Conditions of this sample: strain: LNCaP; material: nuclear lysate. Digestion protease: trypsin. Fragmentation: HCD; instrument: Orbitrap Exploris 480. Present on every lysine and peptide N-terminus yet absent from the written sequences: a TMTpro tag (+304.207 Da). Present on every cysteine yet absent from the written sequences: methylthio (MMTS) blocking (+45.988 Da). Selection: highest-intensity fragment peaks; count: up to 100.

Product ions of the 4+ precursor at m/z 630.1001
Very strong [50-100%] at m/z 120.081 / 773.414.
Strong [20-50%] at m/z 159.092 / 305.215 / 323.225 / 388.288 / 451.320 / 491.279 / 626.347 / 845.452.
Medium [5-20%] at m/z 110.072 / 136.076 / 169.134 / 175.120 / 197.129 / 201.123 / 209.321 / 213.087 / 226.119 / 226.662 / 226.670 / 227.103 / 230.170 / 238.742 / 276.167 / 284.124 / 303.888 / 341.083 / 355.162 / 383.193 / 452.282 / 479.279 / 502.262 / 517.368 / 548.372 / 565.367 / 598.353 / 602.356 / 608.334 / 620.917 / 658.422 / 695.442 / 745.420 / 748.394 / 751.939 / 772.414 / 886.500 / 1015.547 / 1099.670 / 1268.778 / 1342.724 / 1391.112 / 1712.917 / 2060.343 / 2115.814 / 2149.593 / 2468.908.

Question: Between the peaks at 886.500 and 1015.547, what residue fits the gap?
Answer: Here the gap is 129.047, a match for glutamate (E) with its residue mass of 129.043.

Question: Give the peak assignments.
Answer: 175.120 -> y1, 276.167 -> y2, 502.262 -> y4, 748.394 -> y6, 845.452 -> y7, 751.939 -> y10^2, 479.279 -> b2, 626.347 -> b3, 773.414 -> b4, 886.500 -> b5, 1015.547 -> b6, 608.334 -> b3-18, 598.353 -> a3, 745.420 -> a4, 355.162 -> int EPQ, 658.422 -> int PQK, 120.081 -> imm F, 305.215 -> intact tag

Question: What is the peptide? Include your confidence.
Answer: SSFFIEPQKPVFPETR
Certainty: confident, 99%

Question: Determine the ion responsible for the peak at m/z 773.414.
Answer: Assignment for m/z 773.414: b4, i.e. the first 4 residues (SSFF), charge 1+.

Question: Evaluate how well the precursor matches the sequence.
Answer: The theoretical value, m/z 630.1054, yields a relative error of -8.4 ppm.

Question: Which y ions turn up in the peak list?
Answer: y1, y2, y4, y6, y7 and y10.

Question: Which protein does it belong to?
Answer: Chromosome alignment-maintaining phosphoprotein 1 (CHAMP1, Q96JM3), residues 482 to 497.